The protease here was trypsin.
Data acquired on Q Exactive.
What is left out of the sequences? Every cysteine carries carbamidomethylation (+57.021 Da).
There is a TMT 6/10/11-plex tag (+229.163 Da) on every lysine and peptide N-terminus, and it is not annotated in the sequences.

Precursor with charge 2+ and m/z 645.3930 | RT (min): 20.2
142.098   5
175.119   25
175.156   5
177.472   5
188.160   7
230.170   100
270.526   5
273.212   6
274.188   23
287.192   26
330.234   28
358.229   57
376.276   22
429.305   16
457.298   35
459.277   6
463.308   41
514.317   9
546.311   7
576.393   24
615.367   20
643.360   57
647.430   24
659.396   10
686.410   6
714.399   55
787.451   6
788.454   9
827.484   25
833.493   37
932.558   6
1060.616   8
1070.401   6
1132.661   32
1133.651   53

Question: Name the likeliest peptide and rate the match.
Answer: GAVGEAISK, 0.99

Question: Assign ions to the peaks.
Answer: 230.170 -> whole tag, 287.192 -> b1, 330.234 -> a2, 358.229 -> b2, 376.276 -> y1, 429.305 -> a3, 457.298 -> b3, 463.308 -> y2, 514.317 -> b4, 576.393 -> y3, 615.367 -> a5, 643.360 -> b5, 647.430 -> y4, 714.399 -> b6, 827.484 -> b7, 833.493 -> y6, 932.558 -> y7

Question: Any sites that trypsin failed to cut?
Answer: No.

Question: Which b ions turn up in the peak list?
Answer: b1, b2, b3, b4, b5, b6 and b7.

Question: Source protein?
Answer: Hemoglobin subunit alpha (hbaa1, Q90487), residues 66 to 74 (not unique: other genes encoding it, 1).

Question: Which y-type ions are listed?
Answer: y1, y2, y3, y4, y6 and y7.